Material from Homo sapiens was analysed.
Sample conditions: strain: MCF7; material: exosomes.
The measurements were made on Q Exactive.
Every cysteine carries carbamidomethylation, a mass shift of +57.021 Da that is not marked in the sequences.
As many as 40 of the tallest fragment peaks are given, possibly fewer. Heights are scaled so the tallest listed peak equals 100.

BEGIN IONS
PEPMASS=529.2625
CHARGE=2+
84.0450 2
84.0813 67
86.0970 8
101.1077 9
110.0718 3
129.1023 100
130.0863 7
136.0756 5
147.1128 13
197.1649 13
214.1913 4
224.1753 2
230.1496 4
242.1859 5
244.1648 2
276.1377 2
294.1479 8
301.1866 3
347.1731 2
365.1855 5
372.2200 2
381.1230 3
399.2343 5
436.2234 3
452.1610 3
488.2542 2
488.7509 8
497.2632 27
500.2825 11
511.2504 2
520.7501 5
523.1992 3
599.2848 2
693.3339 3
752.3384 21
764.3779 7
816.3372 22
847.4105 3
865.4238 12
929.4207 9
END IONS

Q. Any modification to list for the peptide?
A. Yes, it has oxidation on M8.

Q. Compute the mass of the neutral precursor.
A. Taking the proton mass 1.00728 off the m/z and then multiplying by 2 gives 1056.510 Da.

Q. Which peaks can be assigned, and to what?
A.
y1-H2O 129.1023
Imm-K-NH3 84.0813
precursor-CH4SO^2+ 497.2632
y7 816.3372
y7-CH4SO 752.3384
y1 147.1128
y8-CH4SO 865.4238
a1 101.1077
y8 929.4207
Imm-L/I 86.0970
y2 294.1479
y1-NH3 130.0863
b7 764.3779
b2 242.1859
y3 365.1855
precursor-NH3^2+ 520.7501
Imm-Y 136.0756
y2-CH4SO 230.1496
a2 214.1913
b6 693.3339
y3-CH4SO 301.1866
int GCYA 452.1610
int GCY 381.1230
b8-CH4SO 847.4105
y4 436.2234
y4-CH4SO 372.2200
b6^2+ 347.1731
b2-H2O 224.1753
y2-H2O 276.1377
y5 599.2848

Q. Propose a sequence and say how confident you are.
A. KIGCYAAM(+15.99)K
Assignment confidence: 0.99

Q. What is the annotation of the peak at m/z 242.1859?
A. Peak m/z 242.1859 -> b2: the first 2 residues (KI), charge 1+.

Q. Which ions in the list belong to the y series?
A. y1, y2, y3, y4, y5, y7 and y8.

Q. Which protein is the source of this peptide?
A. Gigaxonin (GAN, Q9H2C0), residues 412 to 420.

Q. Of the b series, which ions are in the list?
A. b2, b6 and b7.